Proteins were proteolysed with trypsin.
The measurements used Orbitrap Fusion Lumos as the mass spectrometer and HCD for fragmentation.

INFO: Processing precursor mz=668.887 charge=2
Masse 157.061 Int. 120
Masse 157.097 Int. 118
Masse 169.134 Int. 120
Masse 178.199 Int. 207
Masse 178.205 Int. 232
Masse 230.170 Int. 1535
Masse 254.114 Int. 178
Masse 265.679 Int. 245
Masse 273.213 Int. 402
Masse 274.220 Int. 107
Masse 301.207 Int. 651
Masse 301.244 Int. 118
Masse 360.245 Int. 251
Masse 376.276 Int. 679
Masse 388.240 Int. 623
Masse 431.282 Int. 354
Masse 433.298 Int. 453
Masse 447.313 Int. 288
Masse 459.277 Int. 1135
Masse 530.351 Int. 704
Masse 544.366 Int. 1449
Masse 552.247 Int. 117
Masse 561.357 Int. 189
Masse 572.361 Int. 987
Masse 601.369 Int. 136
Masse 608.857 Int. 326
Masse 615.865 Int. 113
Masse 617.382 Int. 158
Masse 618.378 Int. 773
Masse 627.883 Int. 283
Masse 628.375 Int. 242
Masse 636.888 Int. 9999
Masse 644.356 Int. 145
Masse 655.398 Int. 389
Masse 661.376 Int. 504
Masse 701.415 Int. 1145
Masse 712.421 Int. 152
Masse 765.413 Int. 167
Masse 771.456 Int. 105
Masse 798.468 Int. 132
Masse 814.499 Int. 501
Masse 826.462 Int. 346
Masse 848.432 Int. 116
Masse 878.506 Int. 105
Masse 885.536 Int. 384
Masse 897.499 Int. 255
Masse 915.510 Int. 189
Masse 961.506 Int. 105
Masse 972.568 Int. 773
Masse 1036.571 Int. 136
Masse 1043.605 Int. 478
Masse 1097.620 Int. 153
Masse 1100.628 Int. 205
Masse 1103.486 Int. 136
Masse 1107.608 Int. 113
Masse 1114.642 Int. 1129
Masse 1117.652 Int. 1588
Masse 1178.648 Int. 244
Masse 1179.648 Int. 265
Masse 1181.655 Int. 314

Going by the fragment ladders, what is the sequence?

Precursor: m/z 668.887; charge: 2+; neutral mass: 1335.759 Da.

y series | from C-terminus | start H2O + H+ (19.018):
y1 376.276: +357.258 = K(+229.16)
y2 447.313: +71.037 = A
y3 561.357: +114.044 = N
y4 618.378: +57.021 = G
y5 765.413: +147.035 = M(+15.99)
y6 878.506: +113.093 = L/I
y8 1036.571: +158.065 = possibly A + S, or G + T (order not shown)
Final y -> MH+: 300.20 = A with the terminal +229.16

b series read N-terminus first; origin at a proton (1.007):
b1 301.207: +300.200 = A with the terminal +229.16
b2 388.240: +87.033 = S
b3 459.277: +71.037 = A
b4 572.361: +113.084 = L/I
b(n) 961.506: +389.145 = unidentified residues
Gap between the last b ion and the whole peptide (MH+, less water): 357.25 = K(+229.16)

Calculated mass 1335.759 Da; matched peptide [TMT6plex]-ASAIM[Oxidation]GNAK[TMT6plex]. Telling L from I takes more than these masses.

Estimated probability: 0.99
Fragment assignments: y1 376.276, y2 447.313, y3 561.357, y4 618.378, y5 765.413, y6 878.506, y8 1036.571, b1 301.207, b2 388.240, b3 459.277, b4 572.361, b8 961.506, y5-CH4SO 701.415, y6-CH4SO 814.499, y7-CH4SO 885.536, y8-CH4SO 972.568, b5-CH4SO 655.398, b6-CH4SO 712.421, b7-CH4SO 826.462, b8-CH4SO 897.499, a1 273.213, a2 360.245, a3 431.282, a4 544.366, p-CH4SO^2+ 636.888, tag ion 230.170